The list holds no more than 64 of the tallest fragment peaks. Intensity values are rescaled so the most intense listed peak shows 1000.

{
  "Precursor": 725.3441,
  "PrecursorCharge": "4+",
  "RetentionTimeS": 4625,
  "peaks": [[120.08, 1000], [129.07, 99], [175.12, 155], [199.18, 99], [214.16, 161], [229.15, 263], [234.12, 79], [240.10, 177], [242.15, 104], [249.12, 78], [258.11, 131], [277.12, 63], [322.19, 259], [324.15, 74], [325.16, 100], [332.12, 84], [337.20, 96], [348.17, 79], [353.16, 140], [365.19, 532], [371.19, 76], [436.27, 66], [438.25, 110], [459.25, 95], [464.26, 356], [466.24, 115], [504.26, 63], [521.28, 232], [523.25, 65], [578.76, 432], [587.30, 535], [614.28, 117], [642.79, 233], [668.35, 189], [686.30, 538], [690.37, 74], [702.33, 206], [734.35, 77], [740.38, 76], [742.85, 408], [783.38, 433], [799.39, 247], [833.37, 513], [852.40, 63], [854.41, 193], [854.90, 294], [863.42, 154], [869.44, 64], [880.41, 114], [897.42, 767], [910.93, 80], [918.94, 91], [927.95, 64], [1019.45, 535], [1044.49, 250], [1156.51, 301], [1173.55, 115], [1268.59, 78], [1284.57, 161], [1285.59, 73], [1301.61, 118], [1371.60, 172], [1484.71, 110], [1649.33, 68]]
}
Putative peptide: (carb)-ALHVGFDNFEQLLSGAHWMDQHFR
Chance of being right: 99%
Modified residues: carbamylation on the N-terminus; Molecular formula: C131H184N38O36S; Intensity explained: 82%; Bonds covered: 21 of 23; Species: Homo sapiens; Measured neutral mass: 2897.347 Da; Residues whose order the peaks leave open: A1-H3
Annotation:
m/z 175.12: y1
m/z 322.19: y2
m/z 459.25: y3
m/z 587.30: y4
m/z 702.33: y5
m/z 833.37: y6
m/z 1019.45: y7
m/z 1156.51: y8
m/z 578.76: y8²⁺
m/z 614.28: y9²⁺
m/z 1284.57: y10
m/z 642.79: y10²⁺
m/z 1371.60: y11
m/z 686.30: y11²⁺
m/z 742.85: y12²⁺
m/z 799.39: y13²⁺
m/z 863.42: y14²⁺
m/z 365.19: b3
m/z 464.26: b4
m/z 521.28: b5
m/z 668.35: b6
m/z 783.38: b7
m/z 897.42: b8
m/z 1044.49: b9
m/z 854.41: y14-H2O²⁺
m/z 854.90: y14-NH3²⁺
m/z 337.20: a3
m/z 436.27: a4
m/z 129.07: int. GA
m/z 214.16: int. QL-CO
m/z 240.10: int. EQ-H2O
m/z 242.15: int. QL
m/z 249.12: int. FE-CO
m/z 258.11: int. EQ
m/z 277.12: int. FE
m/z 324.15: int. HW
m/z 353.16: int. SGAH
m/z 371.19: int. EQL
m/z 120.08: immonium F

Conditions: Source species: Homo sapiens. The sample: clinical group: histologically normal; time: adult; material: monocytes; extract: basic reversed-phase peptide fractionation; method: basic reversed-phase fractionation, LTQ Orbitrap Elite; fraction: 05. For these spectra the fragmentation method was HCD.